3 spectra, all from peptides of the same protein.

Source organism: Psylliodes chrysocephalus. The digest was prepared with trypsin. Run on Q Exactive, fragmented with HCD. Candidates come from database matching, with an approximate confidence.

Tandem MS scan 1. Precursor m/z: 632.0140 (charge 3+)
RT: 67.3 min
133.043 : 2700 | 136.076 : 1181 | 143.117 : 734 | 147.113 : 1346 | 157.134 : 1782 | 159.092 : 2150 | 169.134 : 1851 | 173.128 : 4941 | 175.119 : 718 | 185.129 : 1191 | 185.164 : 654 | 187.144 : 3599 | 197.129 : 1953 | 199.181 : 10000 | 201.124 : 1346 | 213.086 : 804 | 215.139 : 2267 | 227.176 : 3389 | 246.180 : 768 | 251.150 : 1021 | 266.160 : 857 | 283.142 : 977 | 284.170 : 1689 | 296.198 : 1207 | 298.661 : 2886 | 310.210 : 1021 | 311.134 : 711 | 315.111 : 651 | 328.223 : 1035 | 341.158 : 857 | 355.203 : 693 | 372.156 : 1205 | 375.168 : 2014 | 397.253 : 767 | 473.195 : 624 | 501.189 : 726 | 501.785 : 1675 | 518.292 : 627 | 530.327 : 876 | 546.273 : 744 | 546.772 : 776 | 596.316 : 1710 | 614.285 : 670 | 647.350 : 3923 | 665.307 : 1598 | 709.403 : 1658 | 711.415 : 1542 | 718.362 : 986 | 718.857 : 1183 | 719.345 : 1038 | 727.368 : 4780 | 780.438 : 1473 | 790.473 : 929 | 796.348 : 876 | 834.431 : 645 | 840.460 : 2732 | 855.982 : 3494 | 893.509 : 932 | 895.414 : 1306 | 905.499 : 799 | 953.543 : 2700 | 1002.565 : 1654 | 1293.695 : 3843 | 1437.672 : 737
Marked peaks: 147.113 y1 +K; 284.170 y2 +H; 397.253 y3 +L; 711.415 y6 +SNI; 840.460 y7 +E; 953.543 y8 +I; 1293.695 y11 +PGW; 647.350 y11^2; 727.368 y12^2 +C(+57.02); 834.431 y14^2 +TI; 227.176 b2 +LI; 328.223 b3 +T; 266.160 y2-18; 718.362 y12-18^2; 718.857 y12-17^2; 310.210 b3-18; 199.181 a2; 187.144 internal IT-28; 197.129 internal IT-18; 215.139 internal IT; 251.150 internal LH; 315.111 internal C(+57.02)PG; 341.158 internal PGW; 375.168 internal TIC(+57.02); 501.189 internal C(+57.02)PGW; 133.043 imm(C(cam)); 159.092 imm(W)
Interpretation: LITIC(+57.02)PGWIESNILHK
Reliability: very strong

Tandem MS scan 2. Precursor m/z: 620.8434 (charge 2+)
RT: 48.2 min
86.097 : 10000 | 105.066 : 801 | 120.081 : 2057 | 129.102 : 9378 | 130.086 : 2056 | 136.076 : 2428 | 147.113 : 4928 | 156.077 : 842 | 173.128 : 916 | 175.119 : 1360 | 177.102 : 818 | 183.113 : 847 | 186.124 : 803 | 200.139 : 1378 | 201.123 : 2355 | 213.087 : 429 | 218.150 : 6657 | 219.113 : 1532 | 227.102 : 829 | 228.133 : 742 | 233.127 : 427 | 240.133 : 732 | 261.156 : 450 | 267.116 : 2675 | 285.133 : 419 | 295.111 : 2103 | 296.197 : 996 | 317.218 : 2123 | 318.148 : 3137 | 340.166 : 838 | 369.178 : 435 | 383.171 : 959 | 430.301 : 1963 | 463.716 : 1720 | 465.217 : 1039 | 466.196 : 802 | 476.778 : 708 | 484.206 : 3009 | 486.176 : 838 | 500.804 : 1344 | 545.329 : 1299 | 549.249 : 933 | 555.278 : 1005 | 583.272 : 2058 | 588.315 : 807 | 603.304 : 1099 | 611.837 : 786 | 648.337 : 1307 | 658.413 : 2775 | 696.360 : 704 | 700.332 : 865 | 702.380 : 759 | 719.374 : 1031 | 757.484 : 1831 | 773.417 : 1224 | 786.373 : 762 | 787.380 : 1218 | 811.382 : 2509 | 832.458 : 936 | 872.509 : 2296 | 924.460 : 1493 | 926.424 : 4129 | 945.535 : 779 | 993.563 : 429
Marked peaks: 147.113 y1 +K; 218.150 y2 +A; 317.218 y3 +V; 430.301 y4 +I; 545.329 y5 +D; 658.413 y6 +L; 757.484 y7 +V; 872.509 y8 +D; 500.804 y9^2 +K; 369.178 b3 +(-17.03)-QEK; 484.206 b4 +D; 583.272 b5 +V; 696.360 b6 +L; 811.382 b7 +D; 924.460 b8 +I; 129.102 y1-18; 130.086 y1-17; 200.139 y2-18; 201.123 y2-17; 466.196 b4-18; 340.166 b6-17^2; 213.087 a2; 555.278 a5; 611.837 precursor-18^2; 86.097 imm(L/I)
Interpretation: (-17.03)-QEKDVLDIVAK
Reliability: very strong

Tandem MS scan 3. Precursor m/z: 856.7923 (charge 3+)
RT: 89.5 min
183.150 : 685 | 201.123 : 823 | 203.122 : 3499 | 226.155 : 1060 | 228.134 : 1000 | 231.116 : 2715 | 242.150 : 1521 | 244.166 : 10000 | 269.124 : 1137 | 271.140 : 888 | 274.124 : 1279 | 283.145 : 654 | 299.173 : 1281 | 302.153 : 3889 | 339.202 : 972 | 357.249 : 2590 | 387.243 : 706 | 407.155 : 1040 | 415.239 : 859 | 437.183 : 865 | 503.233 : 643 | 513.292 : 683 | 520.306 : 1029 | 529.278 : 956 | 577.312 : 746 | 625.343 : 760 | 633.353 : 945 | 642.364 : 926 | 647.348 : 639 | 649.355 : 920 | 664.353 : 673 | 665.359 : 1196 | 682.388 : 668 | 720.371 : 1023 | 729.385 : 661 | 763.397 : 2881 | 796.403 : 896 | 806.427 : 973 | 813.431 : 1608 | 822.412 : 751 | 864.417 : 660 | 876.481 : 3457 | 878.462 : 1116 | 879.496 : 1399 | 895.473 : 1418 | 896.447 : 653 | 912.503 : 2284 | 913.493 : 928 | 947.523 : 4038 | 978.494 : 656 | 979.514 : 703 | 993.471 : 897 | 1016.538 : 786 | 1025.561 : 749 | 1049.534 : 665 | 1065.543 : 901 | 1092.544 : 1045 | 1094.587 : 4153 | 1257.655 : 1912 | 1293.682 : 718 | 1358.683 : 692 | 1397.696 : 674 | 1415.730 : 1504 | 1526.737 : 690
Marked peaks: 244.166 y2 +PK; 357.249 y3 +L; 520.306 y4 +Y; 649.355 y5 +E; 763.397 y6 +N; 876.481 y7 +L; 947.523 y8 +A; 1094.587 y9 +F; 1257.655 y10 +Y; 1358.683 y11 +T; 1415.730 y12 +G; 878.462 y15^2 +VIQ; 231.116 b2 +MV; 302.153 b3 +A; 415.239 b4 +I; 529.278 b5 +N; 642.364 b6 +L; 813.431 b8 +NG; 912.503 b9 +V; 1025.561 b10 +I; 226.155 y2-18; 1397.696 y12-18; 1526.737 y13-17; 625.343 b6-17; 796.403 b8-17; 895.473 b9-17; 1293.682 b13-18; 203.122 a2; 387.243 a4; 228.134 internal IN; 242.150 internal IQ; 271.140 internal NGV; 299.173 internal AIN; 407.155 internal NEY
Interpretation: MVAINLNGVIQGTYFALNEYLPK
Reliability: very strong

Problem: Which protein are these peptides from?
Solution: Alcohol dehydrogenase (PSYICH_LOCUS13009, A0A9P0GIU0).

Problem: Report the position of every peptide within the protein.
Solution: MVAINLNGVIQGTYFALNEYLPK (104-126), LITICPGWIESNILHK (180-195), QEKDVLDIVAK (196-206).

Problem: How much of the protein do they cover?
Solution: Residue count: 50 covered of 217 total (23%).